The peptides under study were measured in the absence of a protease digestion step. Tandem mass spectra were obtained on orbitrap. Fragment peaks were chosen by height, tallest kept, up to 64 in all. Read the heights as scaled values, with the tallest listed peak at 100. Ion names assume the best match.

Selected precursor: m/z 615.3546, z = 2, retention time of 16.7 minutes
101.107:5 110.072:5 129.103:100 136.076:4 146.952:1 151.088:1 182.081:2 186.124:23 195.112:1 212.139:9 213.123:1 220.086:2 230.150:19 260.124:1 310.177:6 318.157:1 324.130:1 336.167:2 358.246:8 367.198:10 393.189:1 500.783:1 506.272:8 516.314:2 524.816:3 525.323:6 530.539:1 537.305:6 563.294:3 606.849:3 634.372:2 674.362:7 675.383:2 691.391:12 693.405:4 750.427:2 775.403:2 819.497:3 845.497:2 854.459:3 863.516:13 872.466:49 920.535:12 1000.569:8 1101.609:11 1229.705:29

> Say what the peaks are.
101.107 a(1)
110.072 immonium H
136.076 immonium Y
182.081 y(1)
186.124 internal-GK
212.139 b(2)-H2O
213.123 b(2)-NH3
230.150 b(2)
310.177 y(2)
318.157 internal-PTH-H2O
336.167 internal-PTH
358.246 b(3)
367.198 y(3)
393.189 internal-PTHG
500.783 y(9)++
506.272 internal-PTHGI
524.816 b(10)++
537.305 y(5)
563.294 internal-PTHGIG
606.849 precursor-NH3++
674.362 y(6)
693.405 b(6)
750.427 b(7)
775.403 y(7)
845.497 b(8)-H2O
854.459 y(8)-H2O
863.516 b(8)
872.466 y(8)
920.535 b(9)
1000.569 y(9)
1101.609 y(10)
1229.705 precursor

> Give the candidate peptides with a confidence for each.
KTKPTHGIGKY
P(correct): 99%
Other candidates: n/a

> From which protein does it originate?
Large ribosomal subunit protein mL48 (MRPL48, Q96GC5), residues 49 to 59.

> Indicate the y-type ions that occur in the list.
y1, y2, y3, y5, y6, y7, y8, y9 and y10.

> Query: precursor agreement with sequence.
Against the calculated m/z of 615.3537, the error is +1.5 ppm.